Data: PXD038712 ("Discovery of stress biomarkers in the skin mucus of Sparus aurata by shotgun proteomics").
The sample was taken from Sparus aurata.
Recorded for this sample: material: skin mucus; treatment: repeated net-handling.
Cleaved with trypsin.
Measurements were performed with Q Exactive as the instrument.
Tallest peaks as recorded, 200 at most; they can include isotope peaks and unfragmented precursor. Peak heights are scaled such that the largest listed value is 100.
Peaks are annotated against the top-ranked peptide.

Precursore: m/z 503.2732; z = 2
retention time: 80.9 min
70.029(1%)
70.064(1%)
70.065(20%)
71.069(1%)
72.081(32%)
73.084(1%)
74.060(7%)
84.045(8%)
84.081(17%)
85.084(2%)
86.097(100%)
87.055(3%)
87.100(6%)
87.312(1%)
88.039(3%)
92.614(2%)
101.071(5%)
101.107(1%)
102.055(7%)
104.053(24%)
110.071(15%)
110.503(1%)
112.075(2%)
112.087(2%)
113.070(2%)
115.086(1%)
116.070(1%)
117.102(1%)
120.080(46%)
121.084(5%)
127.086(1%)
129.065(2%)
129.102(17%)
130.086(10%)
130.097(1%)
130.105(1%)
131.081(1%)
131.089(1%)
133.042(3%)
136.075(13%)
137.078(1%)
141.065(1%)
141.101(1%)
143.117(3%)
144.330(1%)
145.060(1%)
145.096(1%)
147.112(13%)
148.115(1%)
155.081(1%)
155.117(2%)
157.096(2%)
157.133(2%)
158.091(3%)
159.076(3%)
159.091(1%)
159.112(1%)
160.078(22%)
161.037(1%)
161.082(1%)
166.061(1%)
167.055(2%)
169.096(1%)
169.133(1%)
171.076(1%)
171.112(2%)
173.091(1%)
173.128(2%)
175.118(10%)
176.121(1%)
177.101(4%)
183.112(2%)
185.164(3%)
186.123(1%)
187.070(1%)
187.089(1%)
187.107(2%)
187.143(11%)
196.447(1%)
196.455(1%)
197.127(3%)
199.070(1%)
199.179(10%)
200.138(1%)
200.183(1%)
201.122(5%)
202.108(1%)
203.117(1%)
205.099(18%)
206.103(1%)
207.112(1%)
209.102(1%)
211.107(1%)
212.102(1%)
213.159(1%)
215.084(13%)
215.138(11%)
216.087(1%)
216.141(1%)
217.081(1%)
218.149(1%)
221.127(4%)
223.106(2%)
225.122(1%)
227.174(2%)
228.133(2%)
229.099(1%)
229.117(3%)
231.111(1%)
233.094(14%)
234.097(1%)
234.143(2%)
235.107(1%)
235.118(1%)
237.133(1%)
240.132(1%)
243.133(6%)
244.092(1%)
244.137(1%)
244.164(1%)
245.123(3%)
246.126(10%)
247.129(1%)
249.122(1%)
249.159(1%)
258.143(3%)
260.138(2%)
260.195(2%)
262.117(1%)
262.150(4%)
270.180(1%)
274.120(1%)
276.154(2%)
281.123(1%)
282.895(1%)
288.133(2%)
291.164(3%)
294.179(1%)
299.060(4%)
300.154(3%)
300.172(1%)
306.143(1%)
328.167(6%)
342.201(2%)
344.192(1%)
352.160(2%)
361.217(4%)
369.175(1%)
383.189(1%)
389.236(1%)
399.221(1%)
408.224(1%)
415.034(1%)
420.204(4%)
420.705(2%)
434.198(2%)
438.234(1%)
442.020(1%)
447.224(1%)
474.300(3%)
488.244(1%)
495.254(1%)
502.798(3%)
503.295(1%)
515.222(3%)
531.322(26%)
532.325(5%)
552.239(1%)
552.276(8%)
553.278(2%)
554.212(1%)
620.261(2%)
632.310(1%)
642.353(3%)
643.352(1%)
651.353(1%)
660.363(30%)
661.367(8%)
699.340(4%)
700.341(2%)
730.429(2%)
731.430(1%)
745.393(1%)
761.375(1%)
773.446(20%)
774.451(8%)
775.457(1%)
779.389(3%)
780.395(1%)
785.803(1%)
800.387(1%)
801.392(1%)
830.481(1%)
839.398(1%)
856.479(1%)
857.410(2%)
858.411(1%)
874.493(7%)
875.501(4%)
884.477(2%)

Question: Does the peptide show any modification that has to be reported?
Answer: No modifications to list.

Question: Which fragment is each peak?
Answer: 175.118 is y(1) +R, 262.150 is y(2) +S, 361.217 is y(3) +V, 474.300 is y(4) +L, 531.322 is y(5) +G, 660.363 is y(6) +E, 773.446 is y(7) +I, 874.493 is y(8) +T, 233.094 is b(2) +MT, 158.091 is y(1)-NH3, 244.137 is y(2)-H2O, 245.123 is y(2)-NH3, 344.192 is y(3)-NH3, 642.353 is y(6)-H2O, 856.479 is y(8)-H2O, 215.084 is b(2)-H2O, 328.167 is b(3)-H2O, 205.099 is a(2), 143.117 is int GL-CO, 159.076 is int EG-CO, 159.112 is int VS-CO, 169.096 is int VS-H2O, 171.112 is int GL, 185.164 is int LV-CO, 187.070 is int EG, 187.107 is int VS, 187.143 is int TI-CO, 197.127 is int TI-H2O, 213.159 is int LV, 215.138 is int TI, 225.122 is int IE-H2O, 243.133 is int IE, 270.180 is int GLV, 300.154 is int IEG, 399.221 is int EGLV, 72.081 is V immonium, 74.060 is T immonium, 84.045 is E-H2O immonium, 86.097 is L/I immonium, 102.055 is E immonium, 104.053 is M immonium, 112.087 is R-NH3 immonium, 73.084 is V immonium isotope, 87.100 is L/I immonium isotope, 176.121 is y(1) isotope, 206.103 is a(2) isotope, 216.087 is b(2)-H2O isotope, 216.141 is int TI isotope, 234.097 is b(2) isotope, 532.325 is y(5) isotope, 643.352 is y(6)-H2O isotope, 661.367 is y(6) isotope, 774.451 is y(7) isotope, 775.457 is y(7) 2nd isotope, 875.501 is y(8) isotope

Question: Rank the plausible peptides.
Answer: MTIEGLVSR, probability 99%
Looks chimeric with: FGTFGGFGSK, 2+, precursor 502.75. Ions: 147.112 is y(1), 234.143 is y(2), 291.164 is y(3), 306.143 is b(3), 438.234 is y(4), 495.254 is y(5), 552.276 is y(6), 699.340 is y(7), 800.387 is y(8), 857.410 is y(9)